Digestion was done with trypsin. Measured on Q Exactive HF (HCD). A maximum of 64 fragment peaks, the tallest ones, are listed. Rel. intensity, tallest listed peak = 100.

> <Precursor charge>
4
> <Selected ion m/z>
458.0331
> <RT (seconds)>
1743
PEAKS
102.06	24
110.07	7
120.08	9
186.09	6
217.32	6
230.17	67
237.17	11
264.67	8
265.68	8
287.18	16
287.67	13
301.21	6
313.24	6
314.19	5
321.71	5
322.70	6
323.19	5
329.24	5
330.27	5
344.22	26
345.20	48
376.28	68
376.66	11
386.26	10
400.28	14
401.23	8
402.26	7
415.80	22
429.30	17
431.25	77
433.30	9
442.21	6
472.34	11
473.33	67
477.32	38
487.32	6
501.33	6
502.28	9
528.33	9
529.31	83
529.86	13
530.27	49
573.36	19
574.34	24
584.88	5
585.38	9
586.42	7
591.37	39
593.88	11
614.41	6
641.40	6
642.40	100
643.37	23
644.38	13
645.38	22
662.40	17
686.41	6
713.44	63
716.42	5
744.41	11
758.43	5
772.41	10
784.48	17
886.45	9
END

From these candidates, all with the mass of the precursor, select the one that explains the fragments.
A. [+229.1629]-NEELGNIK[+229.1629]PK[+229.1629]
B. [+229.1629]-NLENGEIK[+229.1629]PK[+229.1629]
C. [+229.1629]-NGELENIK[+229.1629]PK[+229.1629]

Select C ([+229.1629]-NGELENIK[+229.1629]PK[+229.1629]).

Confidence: 99%
Fragment annotation: y1+ 376.28 | y2+ 473.33 | y2++ 237.17 | y3++ 415.80 | y4++ 472.34 | y6++ 593.88 | b1+ 344.22 | b2+ 401.23 | b4+ 643.37 | b5+ 772.41 | b6+ 886.45 | y6-H2O++ 584.88 | a3+ 502.28 | a5+ 744.41 | imm. E 102.06 | cleaved tag 230.17
Probable co-eluting peptide: [+229.1629]-AVELAANTK[+229.1629] [z=3] - b2+ 400.28 | y2+ 477.32 | y3+ 591.37 | b4+ 642.40 | y4+ 662.40 | b5+ 713.44 | b6+ 784.48